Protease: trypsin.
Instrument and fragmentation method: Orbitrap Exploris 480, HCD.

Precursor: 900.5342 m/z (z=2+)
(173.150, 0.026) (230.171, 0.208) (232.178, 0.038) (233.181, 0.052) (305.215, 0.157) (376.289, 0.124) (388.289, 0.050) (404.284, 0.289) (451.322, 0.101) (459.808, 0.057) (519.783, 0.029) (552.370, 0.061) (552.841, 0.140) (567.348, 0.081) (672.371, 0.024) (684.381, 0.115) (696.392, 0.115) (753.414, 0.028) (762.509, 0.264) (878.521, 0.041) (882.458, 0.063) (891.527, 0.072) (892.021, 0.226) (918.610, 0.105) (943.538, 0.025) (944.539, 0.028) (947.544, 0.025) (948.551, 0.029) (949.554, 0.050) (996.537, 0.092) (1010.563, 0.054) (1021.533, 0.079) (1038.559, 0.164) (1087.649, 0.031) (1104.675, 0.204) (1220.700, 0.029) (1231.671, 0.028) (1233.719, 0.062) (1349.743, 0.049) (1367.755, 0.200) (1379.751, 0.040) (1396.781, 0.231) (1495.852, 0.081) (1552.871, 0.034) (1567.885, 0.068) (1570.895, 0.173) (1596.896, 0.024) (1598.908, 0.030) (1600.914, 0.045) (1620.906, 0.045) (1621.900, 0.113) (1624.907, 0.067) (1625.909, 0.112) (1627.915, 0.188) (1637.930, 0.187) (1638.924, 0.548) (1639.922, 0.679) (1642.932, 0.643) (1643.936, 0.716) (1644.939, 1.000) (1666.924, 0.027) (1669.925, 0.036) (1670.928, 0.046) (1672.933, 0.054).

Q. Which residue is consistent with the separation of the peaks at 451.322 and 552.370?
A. The gap equals 101.048 and corresponds to threonine (T), which has a residue mass of 101.048.

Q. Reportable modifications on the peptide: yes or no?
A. Yes, list a TMTpro tag on the N-terminus and a TMTpro tag on K10.

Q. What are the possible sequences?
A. (+304.21)-VYEGERPLTK(+304.21)
How sure: very high, 99%
Competing matches: none

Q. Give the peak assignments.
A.
cleaved tag	305.215
a1	376.289
b1	404.284
y1	451.322
y5^2+	459.808
b6^2+	519.783
y2	552.370
y7^2+	552.841
b2	567.348
b3	696.392
b4	753.414
y4	762.509
b5	882.458
parent-H2O^2+	891.527
parent-NH3^2+	892.021
y5	918.610
a6	1010.563
b6-NH3	1021.533
b6	1038.559
y7-NH3	1087.649
y7	1104.675
b8-NH3	1231.671
y8	1233.719
b9	1349.743
y9-NH3	1379.751
y9	1396.781